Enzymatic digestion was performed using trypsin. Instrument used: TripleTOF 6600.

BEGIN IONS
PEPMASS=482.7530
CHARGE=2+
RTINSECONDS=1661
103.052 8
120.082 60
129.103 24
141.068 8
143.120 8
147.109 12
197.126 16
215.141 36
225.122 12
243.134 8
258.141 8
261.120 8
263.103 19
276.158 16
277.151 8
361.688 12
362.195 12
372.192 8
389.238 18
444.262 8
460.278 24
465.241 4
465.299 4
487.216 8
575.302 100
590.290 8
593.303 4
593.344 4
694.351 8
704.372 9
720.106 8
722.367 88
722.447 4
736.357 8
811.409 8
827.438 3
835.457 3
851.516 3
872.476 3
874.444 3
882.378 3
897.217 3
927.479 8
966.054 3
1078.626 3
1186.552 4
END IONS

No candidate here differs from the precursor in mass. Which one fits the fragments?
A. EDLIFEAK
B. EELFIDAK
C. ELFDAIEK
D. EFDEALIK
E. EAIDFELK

C.

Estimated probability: 99%
Identified fragments:
| m/z | ion |
|---|---|
| 575.302 | y5 |
| 722.367 | y6 |
| 120.082 | imm. F |
| 215.141 | a2 |
| 129.103 | y1-H2O |
| 460.278 | y4 |
| 263.103 | FD internal |
| 389.238 | y3 |
| 276.158 | y2 |
| 225.122 | b2-H2O |
| 361.688 | y6²⁺ |
| 704.372 | y6-H2O |
| 243.134 | b2 |
| 258.141 | y2-H2O |
| 372.192 | b3-H2O |
| 487.216 | b4-H2O |
| 835.457 | y7 |